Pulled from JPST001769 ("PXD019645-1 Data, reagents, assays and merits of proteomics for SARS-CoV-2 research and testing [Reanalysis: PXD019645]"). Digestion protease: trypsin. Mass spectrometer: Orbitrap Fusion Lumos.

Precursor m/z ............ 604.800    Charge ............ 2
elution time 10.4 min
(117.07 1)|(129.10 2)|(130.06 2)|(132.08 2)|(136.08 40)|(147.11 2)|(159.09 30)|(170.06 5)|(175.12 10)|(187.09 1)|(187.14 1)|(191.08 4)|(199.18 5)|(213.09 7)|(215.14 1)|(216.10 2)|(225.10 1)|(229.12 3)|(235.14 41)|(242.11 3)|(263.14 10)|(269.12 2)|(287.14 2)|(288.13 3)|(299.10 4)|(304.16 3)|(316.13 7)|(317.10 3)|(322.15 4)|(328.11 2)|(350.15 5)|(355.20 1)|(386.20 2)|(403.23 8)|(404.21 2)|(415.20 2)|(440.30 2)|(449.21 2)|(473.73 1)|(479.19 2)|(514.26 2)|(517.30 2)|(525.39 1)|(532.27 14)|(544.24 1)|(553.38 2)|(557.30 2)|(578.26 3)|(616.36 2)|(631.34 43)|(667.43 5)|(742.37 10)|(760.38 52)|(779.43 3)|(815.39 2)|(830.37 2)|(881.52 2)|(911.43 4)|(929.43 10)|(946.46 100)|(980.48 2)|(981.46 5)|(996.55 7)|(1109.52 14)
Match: VYWEVEVER
Estimated confidence: very strong, 99%
Alternative assignments: n/a
Modified residues: none
Matched intensity: 81%
Cleavages seen: 8 of 8
Neutral mass: 1207.585 Da
Order taken from the database: none
Fragment matches:
136.08 → imm Y
159.09 → imm W
175.12 → y1
229.12 → internal EV
235.14 → a2
263.14 → b2
287.14 → y2-NH3
288.13 → internal WE-CO
304.16 → y2
316.13 → internal WE
322.15 → internal YW-CO
350.15 → internal YW
386.20 → y3-NH3
403.23 → y3
415.20 → internal WEV
449.21 → b3
473.73 → y7^2
479.19 → internal YWE
514.26 → y4-H2O
532.27 → y4
544.24 → internal WEVE
578.26 → b4
631.34 → y5
742.37 → y6-H2O
760.38 → y6
929.43 → y7-NH3
946.46 → y7
1109.52 → y8